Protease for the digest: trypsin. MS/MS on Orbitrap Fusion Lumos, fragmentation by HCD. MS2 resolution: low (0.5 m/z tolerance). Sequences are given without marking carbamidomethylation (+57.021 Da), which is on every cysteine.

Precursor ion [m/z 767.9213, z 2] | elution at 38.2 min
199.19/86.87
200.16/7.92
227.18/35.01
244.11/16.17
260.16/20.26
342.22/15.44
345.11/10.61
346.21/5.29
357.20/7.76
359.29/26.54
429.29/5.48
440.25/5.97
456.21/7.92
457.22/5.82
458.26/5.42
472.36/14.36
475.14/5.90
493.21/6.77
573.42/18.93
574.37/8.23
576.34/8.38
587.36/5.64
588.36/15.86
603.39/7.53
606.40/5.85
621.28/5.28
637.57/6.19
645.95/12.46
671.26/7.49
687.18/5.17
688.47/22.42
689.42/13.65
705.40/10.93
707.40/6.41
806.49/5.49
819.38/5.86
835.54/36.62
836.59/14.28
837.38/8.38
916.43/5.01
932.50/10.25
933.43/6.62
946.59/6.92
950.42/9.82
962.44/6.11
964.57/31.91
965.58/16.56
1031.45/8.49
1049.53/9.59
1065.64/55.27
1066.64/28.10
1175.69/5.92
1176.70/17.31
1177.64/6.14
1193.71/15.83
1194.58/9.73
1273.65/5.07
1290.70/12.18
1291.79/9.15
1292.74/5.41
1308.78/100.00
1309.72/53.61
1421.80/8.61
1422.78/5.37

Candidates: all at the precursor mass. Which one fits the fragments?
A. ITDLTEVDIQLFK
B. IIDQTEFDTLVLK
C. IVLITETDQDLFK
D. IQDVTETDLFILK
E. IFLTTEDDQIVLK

Answer: B
Matches (b and y ions) = 2 for A, 16 for B, 1 for C, 4 for D and 9 for E.

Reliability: 99%
Assigned peaks: 1308.78 [y(11)], 199.19 [a(2)], 1065.64 [y(9)], 1309.72 [y(11) iso1], 835.54 [y(7)], 227.18 [b(2)], 964.57 [y(8)], 1066.64 [y(9) iso1], 359.29 [y(3)], 688.47 [y(6)], 260.16 [y(2)], 573.42 [y(5)], 1176.70 [b(10)], 965.58 [y(8) iso1], 588.36 [y(10)-H2O^2], 1193.71 [y(10)], 342.22 [b(3)], 472.36 [y(4)], 836.59 [y(7) iso1], 645.95 [y(11)-H2O^2], 1290.70 [y(11)-H2O], 1194.58 [y(10) iso1], 1291.79 [y(11)-H2O iso1], 1421.80 [y(12)], 574.37 [y(5) iso1], 946.59 [y(8)-H2O], 1177.64 [b(10) iso1], 962.44 [b(8)], 1175.69 [y(10)-H2O], 819.38 [a(7)], 1422.78 [y(12) iso1]